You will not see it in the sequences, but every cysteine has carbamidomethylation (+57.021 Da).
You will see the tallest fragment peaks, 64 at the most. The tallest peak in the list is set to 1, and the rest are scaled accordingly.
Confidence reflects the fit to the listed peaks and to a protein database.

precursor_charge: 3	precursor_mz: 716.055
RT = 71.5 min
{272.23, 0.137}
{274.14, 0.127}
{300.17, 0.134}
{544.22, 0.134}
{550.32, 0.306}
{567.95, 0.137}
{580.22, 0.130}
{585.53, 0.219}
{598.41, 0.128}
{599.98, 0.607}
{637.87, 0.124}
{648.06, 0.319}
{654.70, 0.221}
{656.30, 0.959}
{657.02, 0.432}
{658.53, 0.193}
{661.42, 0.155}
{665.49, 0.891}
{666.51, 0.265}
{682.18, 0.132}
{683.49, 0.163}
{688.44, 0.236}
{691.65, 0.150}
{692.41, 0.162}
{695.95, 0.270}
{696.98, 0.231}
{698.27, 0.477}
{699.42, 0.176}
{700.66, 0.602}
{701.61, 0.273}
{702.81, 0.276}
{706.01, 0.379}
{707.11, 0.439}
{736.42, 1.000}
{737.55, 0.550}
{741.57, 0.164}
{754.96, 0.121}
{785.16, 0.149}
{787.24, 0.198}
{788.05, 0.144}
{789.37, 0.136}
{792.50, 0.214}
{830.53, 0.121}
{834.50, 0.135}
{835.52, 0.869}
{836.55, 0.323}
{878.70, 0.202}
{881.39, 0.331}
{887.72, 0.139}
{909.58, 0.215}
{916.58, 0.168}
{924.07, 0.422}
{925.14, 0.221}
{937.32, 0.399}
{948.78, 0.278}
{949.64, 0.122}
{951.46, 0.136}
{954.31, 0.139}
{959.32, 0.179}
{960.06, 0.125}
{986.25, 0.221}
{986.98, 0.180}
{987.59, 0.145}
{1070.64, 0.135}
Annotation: 272.23 -> a2 | 274.14 -> y2 | 300.17 -> b2 | 550.32 -> y4 | 598.41 -> b5 | 599.98 -> b10^2 | 656.30 -> b11^2 | 665.49 -> y5 | 666.51 -> y5 isotope | 706.01 -> b12^2 | 736.42 -> y6 | 737.55 -> y6 isotope | 741.57 -> b13^2 | 835.52 -> y7 | 836.55 -> y7 isotope | 924.07 -> y16^2 | 937.32 -> b16^2 | 948.78 -> y8 | 949.64 -> y8 isotope | 1070.64 -> b9
Candidates:
1. WLLGKDEEVQLVADYIVR, probability 0.99
Molecular formula: C99H156N24O29; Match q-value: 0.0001; Protein: Uncharacterized protein (Tb07.33N13.330, Q582L8); Protein positions: 799-816; Species: Trypanosoma brucei; Observed mass: 2145.143 Da; Order taken from the database: W1-L2, L3-K5, D6-V9, Y15-I16, V17-R18

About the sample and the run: Sample organism: Trypanosoma brucei brucei TREU927. Sample conditions: strain: TREU927; material: affinity-purified mitoribosomal small subunit assembly intermediate. Protease used: trypsin. The peptides were measured on LTQ Orbitrap Elite. Fragment m/z values are accurate only to about 0.5.